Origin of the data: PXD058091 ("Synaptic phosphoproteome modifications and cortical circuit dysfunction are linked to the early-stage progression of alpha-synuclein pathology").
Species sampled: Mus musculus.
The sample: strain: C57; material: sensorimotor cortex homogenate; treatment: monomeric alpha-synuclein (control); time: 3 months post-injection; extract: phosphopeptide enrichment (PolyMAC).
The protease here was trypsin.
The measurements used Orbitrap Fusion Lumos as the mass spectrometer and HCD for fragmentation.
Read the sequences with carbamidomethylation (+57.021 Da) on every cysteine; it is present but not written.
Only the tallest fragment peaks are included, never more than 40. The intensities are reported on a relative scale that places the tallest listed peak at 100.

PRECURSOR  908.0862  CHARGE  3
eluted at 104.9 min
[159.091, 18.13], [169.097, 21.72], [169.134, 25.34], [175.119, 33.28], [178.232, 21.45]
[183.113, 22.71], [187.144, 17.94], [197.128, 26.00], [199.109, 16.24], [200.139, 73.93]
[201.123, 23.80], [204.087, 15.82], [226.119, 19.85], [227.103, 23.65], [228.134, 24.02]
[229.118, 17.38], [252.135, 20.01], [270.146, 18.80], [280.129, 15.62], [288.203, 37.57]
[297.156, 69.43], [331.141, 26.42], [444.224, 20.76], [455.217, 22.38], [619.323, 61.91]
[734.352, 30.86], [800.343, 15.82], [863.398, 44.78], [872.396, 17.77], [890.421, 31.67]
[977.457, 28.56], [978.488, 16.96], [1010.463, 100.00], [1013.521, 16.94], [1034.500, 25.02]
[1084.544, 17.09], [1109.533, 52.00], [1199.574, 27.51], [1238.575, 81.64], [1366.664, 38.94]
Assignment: NLS[+79.9663]FNITEDELKEVFEDAMEIR (95%)
Modified residues: phosphorylation on S3
Molecular formula: C115H181N28O44PS
Calculated monoisotopic mass: 2721.2245 Da
Precursor error: +4.5 ppm
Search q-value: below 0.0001
Source protein: Nucleolin (Ncl, P09405)
Stretches of unproven order: N1-L2, S3-I6, T7-L11, A18-E20
Assigned peaks:
- y1, 175.12
- a2, 200.14
- internal EV-CO, 201.12
- b2, 228.13
- internal EV, 229.12
- y2, 288.20
- b3-H3PO4, 297.16
- b4-H3PO4, 444.22
- y5, 619.32
- y6, 734.35
- y7, 863.40
- y16^2+, 977.46
- y8, 1010.46
- y9, 1109.53
- y10, 1238.58
- y11, 1366.66